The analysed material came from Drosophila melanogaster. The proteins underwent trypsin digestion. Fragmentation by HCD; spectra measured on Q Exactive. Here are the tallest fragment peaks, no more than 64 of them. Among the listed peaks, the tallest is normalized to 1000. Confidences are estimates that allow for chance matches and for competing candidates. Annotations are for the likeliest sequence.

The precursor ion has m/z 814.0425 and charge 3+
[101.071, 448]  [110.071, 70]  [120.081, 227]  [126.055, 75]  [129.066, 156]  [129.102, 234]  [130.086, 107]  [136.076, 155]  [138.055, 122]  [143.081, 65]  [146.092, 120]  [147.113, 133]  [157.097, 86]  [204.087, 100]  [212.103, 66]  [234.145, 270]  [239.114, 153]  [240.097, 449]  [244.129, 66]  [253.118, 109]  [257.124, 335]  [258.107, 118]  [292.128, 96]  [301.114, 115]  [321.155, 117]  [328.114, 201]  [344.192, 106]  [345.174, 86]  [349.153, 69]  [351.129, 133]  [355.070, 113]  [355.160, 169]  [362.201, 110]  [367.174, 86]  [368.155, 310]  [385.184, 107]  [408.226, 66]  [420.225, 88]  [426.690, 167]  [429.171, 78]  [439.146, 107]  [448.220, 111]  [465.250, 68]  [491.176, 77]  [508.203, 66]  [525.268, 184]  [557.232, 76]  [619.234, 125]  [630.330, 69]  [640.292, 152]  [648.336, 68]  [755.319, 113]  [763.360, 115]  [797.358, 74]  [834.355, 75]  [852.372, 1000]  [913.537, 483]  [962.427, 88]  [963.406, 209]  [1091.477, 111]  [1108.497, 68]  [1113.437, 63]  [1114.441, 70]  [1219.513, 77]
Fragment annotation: 101.071 imm. Q, 120.081 imm. F, 129.102 a2, 130.086 y1-NH3, 136.076 imm. Y, 147.113 y1, 157.097 b2, 234.145 y2, 244.129 b3, 257.124 internal QQ, 292.128 internal YQ, 301.114 internal DGQ, 328.114 internal PDD, 344.192 y3-H2O, 345.174 y3-NH3, 349.153 internal GSGF, 362.201 y3, 385.184 internal QQQ, 420.225 a5, 426.690 y7²⁺, 429.171 internal DGQQ, 448.220 b5, 491.176 internal PDDY, 525.268 y4, 619.234 internal PDDYQ, 630.330 b7-H2O, 640.292 y5, 648.336 b7, 755.319 y6, 763.360 b8, 834.355 y7-H2O, 852.372 y7, 962.427 y8-H2O, 963.406 y8-NH3, 1108.497 y9, 1219.513 y10-NH3
Interpretation: VGSGFSIDGQQQQQQPDDYQSK, probability 0.99
Modified residues: none; Calculated monoisotopic mass: 2439.0939 Da; Precursor error: +4.8 ppm; Matched intensity: 61%; Bonds covered: 13 of 21; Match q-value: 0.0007; Protein: Protein lingerer (lig, Q86S05); Residues: 620-641; Species: Drosophila melanogaster; Measured neutral mass: 2439.106 Da